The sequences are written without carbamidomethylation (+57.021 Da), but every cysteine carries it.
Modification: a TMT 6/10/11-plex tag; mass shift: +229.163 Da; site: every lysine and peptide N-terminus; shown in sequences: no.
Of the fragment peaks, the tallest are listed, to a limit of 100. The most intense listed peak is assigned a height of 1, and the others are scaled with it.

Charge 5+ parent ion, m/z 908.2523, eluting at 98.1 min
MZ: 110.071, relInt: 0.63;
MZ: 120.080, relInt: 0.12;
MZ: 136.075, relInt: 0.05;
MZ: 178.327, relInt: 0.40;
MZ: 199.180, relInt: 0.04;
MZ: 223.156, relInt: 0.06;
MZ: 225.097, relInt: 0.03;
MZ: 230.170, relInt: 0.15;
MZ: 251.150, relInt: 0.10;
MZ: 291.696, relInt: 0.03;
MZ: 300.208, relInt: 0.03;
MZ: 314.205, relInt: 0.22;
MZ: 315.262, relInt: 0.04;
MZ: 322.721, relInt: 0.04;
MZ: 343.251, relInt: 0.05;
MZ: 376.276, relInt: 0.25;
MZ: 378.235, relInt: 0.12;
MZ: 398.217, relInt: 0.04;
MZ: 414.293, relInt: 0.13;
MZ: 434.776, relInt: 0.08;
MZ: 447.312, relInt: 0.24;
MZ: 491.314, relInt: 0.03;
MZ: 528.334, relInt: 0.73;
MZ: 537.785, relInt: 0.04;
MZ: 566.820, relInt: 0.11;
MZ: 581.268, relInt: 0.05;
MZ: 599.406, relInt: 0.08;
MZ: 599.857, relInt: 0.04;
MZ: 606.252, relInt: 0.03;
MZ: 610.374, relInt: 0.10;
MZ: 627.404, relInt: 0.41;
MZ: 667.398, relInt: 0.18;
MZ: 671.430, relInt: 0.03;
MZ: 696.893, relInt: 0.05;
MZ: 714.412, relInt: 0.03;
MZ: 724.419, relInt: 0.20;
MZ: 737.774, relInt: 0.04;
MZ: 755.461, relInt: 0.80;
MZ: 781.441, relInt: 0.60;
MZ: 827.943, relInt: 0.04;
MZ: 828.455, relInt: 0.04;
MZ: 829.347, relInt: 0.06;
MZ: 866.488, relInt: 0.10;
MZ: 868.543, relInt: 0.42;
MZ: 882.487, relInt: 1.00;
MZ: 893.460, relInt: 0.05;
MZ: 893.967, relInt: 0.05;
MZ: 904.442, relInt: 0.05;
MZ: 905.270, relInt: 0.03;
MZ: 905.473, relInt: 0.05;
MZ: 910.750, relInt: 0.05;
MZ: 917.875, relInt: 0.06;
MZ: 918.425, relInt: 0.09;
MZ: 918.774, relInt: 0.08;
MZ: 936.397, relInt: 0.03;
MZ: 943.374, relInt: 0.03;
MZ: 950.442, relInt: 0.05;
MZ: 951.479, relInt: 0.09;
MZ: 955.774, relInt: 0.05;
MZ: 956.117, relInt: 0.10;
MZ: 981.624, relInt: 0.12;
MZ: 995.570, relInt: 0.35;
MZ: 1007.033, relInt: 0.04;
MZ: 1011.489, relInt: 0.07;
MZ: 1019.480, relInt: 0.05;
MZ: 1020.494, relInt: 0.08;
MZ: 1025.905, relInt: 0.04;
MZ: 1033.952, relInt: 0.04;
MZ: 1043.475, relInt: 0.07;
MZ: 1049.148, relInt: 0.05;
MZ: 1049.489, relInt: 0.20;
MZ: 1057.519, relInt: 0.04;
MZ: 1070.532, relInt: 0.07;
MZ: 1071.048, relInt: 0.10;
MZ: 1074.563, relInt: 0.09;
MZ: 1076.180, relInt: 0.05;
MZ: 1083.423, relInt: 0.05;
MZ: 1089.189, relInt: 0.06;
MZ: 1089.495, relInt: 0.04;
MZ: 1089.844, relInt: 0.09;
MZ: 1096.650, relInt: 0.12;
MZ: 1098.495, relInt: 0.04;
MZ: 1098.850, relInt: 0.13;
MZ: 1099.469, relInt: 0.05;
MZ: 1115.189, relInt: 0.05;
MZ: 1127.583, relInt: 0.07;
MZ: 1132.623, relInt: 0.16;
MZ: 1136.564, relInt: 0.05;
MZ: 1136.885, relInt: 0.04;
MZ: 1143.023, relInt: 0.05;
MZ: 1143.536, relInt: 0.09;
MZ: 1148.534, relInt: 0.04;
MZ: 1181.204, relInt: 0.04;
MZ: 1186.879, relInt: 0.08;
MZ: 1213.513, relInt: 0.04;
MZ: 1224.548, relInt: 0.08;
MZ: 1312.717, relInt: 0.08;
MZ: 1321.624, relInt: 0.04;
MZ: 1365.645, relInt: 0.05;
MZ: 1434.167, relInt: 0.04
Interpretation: LANVQLLDTDGGFVHSDGAISCHDMFDFLHLTGGGYAK (confidence 0.99)
Mods: only the fixed ones
Error: +0.1 ppm
Backbone bonds with an ion: 25 of 37
Precursor neutral mass: 4536.225 Da
Explained peaks: y7 (882.487); b5 (755.461); b3 (528.334); H immonium (110.071); y6 (781.441); b6 (868.543); b4 (627.404); y8 (995.570); y1 (376.276); y2 (447.312); y5 (724.419); y4 (667.398); y9 (1132.623); whole tag (230.170); b2 (414.293); b7 (981.624); b8 (1096.650); F immonium (120.080); y9^2 (566.820); y24^3 M+1 (956.117); int(LH) (251.150); y3 (610.374); a4 (599.406); b10 (1312.717); b19^2 (1070.532); int(LH-CO) (223.156); y14^2 M+1 (893.967); b1 (343.251); b27^3 (1049.148); b15^2 (905.473); y11^2 (696.893); y18^2 (1143.023); y24^3 (955.774); Y immonium (136.075); y14^2 (893.460); y13^2 (827.943); a1 (315.262); int(FLH) (398.217); int(HS) (225.097)

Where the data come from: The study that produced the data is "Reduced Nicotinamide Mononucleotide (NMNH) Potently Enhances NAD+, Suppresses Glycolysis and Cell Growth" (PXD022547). The sample comes from Homo sapiens. The sample: material: cultured cells. The protease here was trypsin. Instrument: Orbitrap Fusion Lumos (fragmentation by HCD).